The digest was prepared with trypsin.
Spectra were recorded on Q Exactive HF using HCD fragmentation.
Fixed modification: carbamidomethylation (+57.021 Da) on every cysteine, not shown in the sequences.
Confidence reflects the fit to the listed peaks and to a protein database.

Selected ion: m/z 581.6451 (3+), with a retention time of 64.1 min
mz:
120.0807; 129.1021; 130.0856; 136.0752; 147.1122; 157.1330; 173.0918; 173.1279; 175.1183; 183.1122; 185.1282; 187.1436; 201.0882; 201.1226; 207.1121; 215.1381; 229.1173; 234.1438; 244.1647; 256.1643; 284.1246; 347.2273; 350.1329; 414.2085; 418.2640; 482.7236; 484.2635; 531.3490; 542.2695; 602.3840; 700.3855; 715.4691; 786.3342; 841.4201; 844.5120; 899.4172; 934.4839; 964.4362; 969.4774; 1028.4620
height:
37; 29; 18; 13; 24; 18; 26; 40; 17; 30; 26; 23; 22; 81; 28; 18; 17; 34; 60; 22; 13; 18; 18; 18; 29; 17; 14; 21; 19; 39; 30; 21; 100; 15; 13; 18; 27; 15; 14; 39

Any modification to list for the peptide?
No, nothing to report.

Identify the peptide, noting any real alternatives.
#1 RQEQEDLELAIALSK [0.99]

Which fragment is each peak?
147.11 [y1] | 234.14 [y2] | 347.23 [y3] | 418.26 [y4] | 531.35 [y5] | 602.38 [y6] | 715.47 [y7] | 844.51 [y8] | 414.21 [b3] | 542.27 [b4] | 786.33 [b6] | 899.42 [b7] | 1028.46 [b8] | 129.10 [y1-H2O] | 130.09 [y1-NH3] | 201.12 [y4-NH3^2] | 157.13 [int(LA-CO)] | 185.13 [int(LA)] | 229.12 [int(DL)] | 256.16 [int(AIA)]

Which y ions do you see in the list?
y1, y2, y3, y4, y5, y6, y7 and y8.

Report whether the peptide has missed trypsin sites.
The missed-cleavage count is 1, with no cut after R1.

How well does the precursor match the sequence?
The error is -4.3 ppm relative to the theoretical m/z of 581.6476.

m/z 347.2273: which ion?
m/z 347.2273 is labelled y3, which refers to the last 3 residues (LSK), charge 1+.